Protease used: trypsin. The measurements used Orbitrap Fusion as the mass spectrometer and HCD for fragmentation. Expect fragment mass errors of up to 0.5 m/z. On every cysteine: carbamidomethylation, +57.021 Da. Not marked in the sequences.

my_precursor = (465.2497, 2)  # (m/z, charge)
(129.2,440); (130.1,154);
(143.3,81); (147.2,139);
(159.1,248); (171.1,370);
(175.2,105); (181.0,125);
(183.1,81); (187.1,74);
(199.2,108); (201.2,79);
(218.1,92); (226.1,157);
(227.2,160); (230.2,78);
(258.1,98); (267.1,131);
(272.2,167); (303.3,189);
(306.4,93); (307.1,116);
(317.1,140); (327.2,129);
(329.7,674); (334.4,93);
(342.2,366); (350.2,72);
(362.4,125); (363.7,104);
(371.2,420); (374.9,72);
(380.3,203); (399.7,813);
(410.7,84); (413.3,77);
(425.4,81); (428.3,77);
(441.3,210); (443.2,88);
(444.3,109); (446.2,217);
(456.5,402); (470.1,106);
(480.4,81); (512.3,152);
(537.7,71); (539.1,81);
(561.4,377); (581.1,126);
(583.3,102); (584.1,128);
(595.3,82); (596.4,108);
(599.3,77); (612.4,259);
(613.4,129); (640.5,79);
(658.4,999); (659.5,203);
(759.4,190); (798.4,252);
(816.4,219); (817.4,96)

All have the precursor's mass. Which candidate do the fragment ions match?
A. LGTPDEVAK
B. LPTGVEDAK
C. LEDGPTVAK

LGTPDEVAK, choice A. Tally of matched b and y ions: 13 for A, 4 for B and 7 for C.

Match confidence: 0.99
Identified fragments:
m/z 129.2: y1-H2O
m/z 147.2: y1
m/z 171.1: b2
m/z 201.2: y2-NH3
m/z 218.1: y2
m/z 272.2: b3
m/z 317.1: y3
m/z 329.7: y6 2+
m/z 380.3: y7 2+
m/z 428.3: y4-H2O
m/z 446.2: y4
m/z 456.5: precursor-H2O 2+
m/z 561.4: y5
m/z 595.3: b6-H2O
m/z 658.4: y6
m/z 659.5: y6 isotope
m/z 759.4: y7
m/z 798.4: y8-H2O
m/z 816.4: y8
m/z 817.4: y8 isotope